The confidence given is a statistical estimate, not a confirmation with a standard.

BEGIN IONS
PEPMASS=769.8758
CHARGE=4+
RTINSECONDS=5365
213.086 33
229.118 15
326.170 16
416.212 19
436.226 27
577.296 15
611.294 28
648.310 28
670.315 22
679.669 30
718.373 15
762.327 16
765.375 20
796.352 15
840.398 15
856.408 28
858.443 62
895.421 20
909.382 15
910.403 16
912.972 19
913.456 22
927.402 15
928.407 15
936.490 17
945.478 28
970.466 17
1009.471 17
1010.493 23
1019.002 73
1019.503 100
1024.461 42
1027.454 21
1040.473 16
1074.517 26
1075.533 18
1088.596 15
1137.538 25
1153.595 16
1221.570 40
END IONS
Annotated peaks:
- 436.23: y4
- 670.32: y6 +AY
- 1153.60: y10
- 577.30: y10++
- 856.41: y15++
- 912.97: y16++ +L
- 970.47: y17++ +D
- 1019.00: y18++ +P
- 679.67: y18+++
- 1075.53: y19++ +L
- 927.40: b8
- 1040.47: b9 +L
- 1137.54: b10 +P
- 1010.49: y18-NH3++
- 762.33: b7-H2O
- 909.38: b8-H2O
- 765.38: precursor-H2O++++
- 326.17: internal LPD
- 928.41: b8 M+1
- 1019.50: y18++ M+1
Match: VTQGC(cam)FSFLPDLSDDQIKQQVAYAMSK
Probability correct: 90%
Mass error: +1.9 ppm; Matched intensity: 52%; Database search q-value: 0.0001; Source protein: Multifunctional fusion protein (rbcS, D1J7D7); Protein positions: 3-29; Precursor neutral mass: 3075.474 Da

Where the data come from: Derived from Ectocarpus siliculosus. The proteins underwent trypsin digestion. Instrument used: Q Exactive HF-X. Fragmentation used: HCD.